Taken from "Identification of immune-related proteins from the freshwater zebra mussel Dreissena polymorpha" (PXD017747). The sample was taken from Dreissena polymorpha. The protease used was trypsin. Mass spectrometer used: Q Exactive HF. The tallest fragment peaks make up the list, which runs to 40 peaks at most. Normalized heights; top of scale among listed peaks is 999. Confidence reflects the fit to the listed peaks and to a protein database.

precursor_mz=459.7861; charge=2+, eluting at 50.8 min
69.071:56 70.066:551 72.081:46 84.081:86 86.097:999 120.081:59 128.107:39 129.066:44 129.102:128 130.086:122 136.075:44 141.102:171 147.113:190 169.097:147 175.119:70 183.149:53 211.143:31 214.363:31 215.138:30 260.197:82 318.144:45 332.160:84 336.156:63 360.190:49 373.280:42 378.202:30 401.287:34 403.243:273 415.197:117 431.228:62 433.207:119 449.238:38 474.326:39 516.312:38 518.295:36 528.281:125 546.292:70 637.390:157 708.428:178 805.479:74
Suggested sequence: IPAYTIIK
Confidence: 0.99
Other possibilities: none found
Modifications: none
Precursor mass error: -1.0 ppm
Backbone bonds with an ion: 7 of 7
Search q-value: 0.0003
Protein match: Heat shock protein 60 (DPMN_062056, A0A9D4HIY9)
Species: Dreissena polymorpha
Stretches of unproven order: none
Assignments: 86.10 is immonium L/I, 70.07 is immonium P, 403.24 is y7^2, 147.11 is y1, 708.43 is y6, 141.10 is int. PA-CO, 637.39 is y5, 169.10 is int. PA, 129.10 is y1-H2O, 528.28 is b5-H2O, 130.09 is y1-NH3, 433.21 is int. PAYT, 84.08 is immonium K-NH3, 332.16 is int. PAY, 260.20 is y2, 805.48 is y7, 546.29 is b5, 336.16 is int. AYT, 183.15 is a2, 360.19 is int. YTI-H2O, 318.14 is int. AYT-H2O, 136.08 is immonium Y, 373.28 is y3, 474.33 is y4, 449.24 is int. AYTI, 518.30 is a5, 211.14 is b2, 215.14 is int. TI, 378.20 is int. YTI